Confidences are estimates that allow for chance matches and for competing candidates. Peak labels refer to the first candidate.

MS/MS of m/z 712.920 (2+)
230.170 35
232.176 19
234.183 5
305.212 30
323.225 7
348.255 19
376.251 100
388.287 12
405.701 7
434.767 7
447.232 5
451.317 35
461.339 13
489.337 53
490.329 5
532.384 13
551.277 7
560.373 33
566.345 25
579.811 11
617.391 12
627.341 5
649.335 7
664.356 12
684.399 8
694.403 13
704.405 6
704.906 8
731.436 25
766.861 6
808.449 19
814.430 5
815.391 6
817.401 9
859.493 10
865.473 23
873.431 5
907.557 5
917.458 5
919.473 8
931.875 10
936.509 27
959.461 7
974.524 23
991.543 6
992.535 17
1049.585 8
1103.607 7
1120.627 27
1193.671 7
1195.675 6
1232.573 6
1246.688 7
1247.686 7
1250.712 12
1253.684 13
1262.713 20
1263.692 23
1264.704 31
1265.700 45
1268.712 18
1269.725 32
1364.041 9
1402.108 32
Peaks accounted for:
305.212  whole tag
348.255  a_1
376.251  b_1
451.317  y_1
461.339  a_2
489.337  b_2
532.384  a_3
560.373  b_3
566.345  y_2
617.391  b_4
694.403  y_3
704.405  precursor-NH3++
704.906  precursor-NH3++ isotope
731.436  b_5
808.449  y_4
859.493  b_6
865.473  y_5
919.473  y_6-NH3
936.509  y_6
974.524  b_7
1049.585  y_7
Hits: {"(+304.21)-ALAGNQDK(+304.21)": 0.99}
Monoisotopic mass: 1423.8280 Da
Explained intensity: 49%
Protein: Alpha-2-macroglobulin (A2M, P01023)
Taxon: Homo sapiens
Observed mass: 1423.825 Da
Specificity: one end was not made by the enzyme

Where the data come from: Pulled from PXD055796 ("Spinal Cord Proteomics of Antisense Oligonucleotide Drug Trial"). Sample from Homo sapiens. Sample details: run type: fraction series; material: spinal cord tissue; extract: high-pH reversed-phase peptide fraction; fraction: 87. The enzyme used for digestion was trypsin. Acquisition details: instrument Orbitrap Astral, fragmentation HCD.